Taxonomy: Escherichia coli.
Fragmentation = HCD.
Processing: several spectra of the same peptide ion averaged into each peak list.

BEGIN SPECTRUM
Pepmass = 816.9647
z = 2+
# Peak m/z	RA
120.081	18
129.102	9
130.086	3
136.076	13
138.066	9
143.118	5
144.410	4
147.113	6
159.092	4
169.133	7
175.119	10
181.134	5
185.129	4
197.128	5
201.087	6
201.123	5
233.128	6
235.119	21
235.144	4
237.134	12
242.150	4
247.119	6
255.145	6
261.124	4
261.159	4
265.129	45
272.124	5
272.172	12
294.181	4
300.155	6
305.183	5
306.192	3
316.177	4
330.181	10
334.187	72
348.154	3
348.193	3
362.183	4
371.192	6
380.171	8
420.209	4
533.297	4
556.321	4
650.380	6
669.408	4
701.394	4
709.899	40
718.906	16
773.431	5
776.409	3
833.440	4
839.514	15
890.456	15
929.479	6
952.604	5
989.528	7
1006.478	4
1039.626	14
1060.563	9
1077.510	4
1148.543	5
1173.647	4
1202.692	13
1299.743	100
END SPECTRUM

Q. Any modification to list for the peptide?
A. No, none to report.

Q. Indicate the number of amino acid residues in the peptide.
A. Length: 15 residues.

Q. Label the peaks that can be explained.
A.
| m/z | ion |
|---|---|
| 175.119 | y1+ +R |
| 272.172 | y2+ +P |
| 556.321 | y5+ +NAV |
| 669.408 | y6+ +L |
| 839.514 | y8+ +GL |
| 952.604 | y9+ +I |
| 1039.626 | y10+ +S |
| 1202.692 | y11+ +Y |
| 1299.743 | y12+ +P |
| 650.380 | y12++ |
| 718.906 | y13++ +H |
| 197.128 | b2+ +PV |
| 334.187 | b3+ +H |
| 255.145 | y2-NH3+ |
| 709.899 | y13-H2O++ |
| 316.177 | b3-H2O+ |
| 776.409 | b7-H2O+ |
| 833.440 | b8-H2O+ |
| 1173.647 | b11-H2O+ |
| 169.133 | a2+ |
| 306.192 | a3+ |
| 201.123 | internal SI |
| 233.128 | internal PY-CO |
| 235.119 | internal HP |
| 237.134 | internal VH |
| 261.124 | internal PY |
| 348.154 | internal PYS |
| 136.076 | imm Y |

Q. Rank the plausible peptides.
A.
1. PVHPYSIGLLNAVPR (confidence 99%)